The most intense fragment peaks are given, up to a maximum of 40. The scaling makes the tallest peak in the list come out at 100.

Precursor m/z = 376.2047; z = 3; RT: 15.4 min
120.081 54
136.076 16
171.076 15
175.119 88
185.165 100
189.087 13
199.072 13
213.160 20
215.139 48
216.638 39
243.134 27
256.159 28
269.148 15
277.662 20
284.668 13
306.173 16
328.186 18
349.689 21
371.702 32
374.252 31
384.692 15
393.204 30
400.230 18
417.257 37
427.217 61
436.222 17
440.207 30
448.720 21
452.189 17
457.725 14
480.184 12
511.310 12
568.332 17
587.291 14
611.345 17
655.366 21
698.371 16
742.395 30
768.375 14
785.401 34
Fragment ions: none
Interpretation: no peptide assigned
Precursor neutral mass: 1125.592 Da

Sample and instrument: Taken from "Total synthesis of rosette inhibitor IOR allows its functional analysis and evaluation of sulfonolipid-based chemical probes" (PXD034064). Enzymatic digestion was performed using trypsin.